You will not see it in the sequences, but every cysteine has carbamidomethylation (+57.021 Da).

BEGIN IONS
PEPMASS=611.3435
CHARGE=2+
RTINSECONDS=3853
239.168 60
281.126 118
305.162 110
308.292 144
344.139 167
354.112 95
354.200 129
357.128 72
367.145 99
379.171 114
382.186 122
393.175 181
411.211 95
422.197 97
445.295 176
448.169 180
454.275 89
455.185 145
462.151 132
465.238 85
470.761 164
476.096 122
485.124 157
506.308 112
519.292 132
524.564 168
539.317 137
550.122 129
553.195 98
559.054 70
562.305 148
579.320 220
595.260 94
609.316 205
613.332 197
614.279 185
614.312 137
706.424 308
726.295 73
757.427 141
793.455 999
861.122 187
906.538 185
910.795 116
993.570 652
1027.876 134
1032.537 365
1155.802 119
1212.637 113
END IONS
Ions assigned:
- y4, 506.308
- y6, 706.424
- y7, 793.455
- y8, 906.538
- y9, 993.570
Possible peptides:
1. DISLSSIAFLR	near certain, 99%
Elemental formula: C55H92N14O17
Calculated mass: 1220.6765 Da
Mass error: -3.3 ppm
Matched intensity: 27%
Precursor neutral mass: 1220.672 Da
Stretches of unproven order: D1-I2, S6-I7, A8-R11

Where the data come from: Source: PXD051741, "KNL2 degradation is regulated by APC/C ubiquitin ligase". Organism of origin: Arabidopsis thaliana. Experimental condition: extract: IgG bead affinity purification, in-gel tryptic digest. For digestion, trypsin was used. Mass spectrometer: maXis.